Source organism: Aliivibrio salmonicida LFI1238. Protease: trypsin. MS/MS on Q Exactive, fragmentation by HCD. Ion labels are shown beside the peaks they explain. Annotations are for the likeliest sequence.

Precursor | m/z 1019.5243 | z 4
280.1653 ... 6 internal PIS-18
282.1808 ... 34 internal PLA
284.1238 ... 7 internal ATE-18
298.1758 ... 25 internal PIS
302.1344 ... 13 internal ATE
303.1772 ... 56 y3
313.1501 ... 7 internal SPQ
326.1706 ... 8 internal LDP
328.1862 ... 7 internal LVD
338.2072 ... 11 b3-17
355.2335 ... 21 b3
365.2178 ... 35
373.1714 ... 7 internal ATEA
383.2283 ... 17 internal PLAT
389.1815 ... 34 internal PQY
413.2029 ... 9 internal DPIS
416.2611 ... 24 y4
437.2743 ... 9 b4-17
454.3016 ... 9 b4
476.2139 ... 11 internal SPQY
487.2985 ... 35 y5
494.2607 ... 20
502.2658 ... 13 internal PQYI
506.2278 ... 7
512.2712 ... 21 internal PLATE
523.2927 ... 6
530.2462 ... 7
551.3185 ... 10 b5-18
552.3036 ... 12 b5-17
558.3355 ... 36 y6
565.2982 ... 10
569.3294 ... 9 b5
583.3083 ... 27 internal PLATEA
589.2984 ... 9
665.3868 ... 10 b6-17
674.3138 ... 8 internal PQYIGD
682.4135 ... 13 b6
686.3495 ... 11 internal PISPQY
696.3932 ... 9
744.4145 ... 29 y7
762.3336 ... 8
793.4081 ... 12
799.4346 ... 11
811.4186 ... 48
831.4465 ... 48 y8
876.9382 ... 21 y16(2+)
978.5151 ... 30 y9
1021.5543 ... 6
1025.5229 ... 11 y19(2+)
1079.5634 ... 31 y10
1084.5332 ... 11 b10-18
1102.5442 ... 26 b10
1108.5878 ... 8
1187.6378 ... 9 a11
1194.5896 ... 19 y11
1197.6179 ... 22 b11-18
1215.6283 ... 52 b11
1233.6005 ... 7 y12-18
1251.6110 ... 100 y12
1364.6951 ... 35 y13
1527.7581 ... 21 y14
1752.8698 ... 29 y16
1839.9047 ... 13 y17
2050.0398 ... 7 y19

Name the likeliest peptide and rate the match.
QLLVDLSEM(ox)GIPLATEALDPISPQYIGDTFSWAAIGAR
Confidence: very strong, 99%

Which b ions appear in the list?
b3, b4, b5, b6, b10 and b11.

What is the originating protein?
Phospho-2-dehydro-3-deoxyheptonate aldolase (aroF, B6EGC3), residues 129 to 166.